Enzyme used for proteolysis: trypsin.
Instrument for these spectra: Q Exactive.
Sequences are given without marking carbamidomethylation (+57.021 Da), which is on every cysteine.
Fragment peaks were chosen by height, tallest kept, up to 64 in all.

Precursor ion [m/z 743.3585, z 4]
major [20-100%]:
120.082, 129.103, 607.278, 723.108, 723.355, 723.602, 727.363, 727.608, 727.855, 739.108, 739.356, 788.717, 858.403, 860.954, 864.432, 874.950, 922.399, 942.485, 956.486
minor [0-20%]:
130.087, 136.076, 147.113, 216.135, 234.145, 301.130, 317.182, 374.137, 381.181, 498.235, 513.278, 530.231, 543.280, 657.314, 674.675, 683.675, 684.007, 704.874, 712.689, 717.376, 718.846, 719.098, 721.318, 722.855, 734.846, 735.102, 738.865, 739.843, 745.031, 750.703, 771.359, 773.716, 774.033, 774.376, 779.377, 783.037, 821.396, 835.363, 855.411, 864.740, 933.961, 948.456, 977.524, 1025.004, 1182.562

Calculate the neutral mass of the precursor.
2969.405 Da, calculated as (m/z − 1.00728) × 4.

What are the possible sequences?
RLENFGFIQFRPGGEYHSNNPEM(ox)SK
Probability: 99%

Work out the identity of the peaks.
147.113 (y1); 234.145 (y2); 381.181 (y3); 607.278 (y5); 721.318 (y6); 835.363 (y7); 922.399 (y8); 530.231 (y9^2); 513.278 (b4); 717.376 (b6); 864.432 (b7); 977.524 (b8); 704.874 (b11^2); 874.950 (b15^2); 956.486 (b16^2); 1025.004 (b17^2); 683.675 (b17^3); 712.689 (b18^3); 750.703 (b19^3); 1182.562 (b20^2); 788.717 (b20^3); 129.103 (y1-18); 130.087 (y1-17); 216.135 (y2-18); 317.182 (y3-64); 543.280 (y5-64); 858.403 (y8-64); 498.235 (y9-64^2); 739.108 (p-17^4); 301.130 (internal YH); 374.137 (internal PEM(ox)); 120.082 (imm. F); 136.076 (imm. Y); 684.007 (b17^3 13C); 739.356 (p-17^4 13C)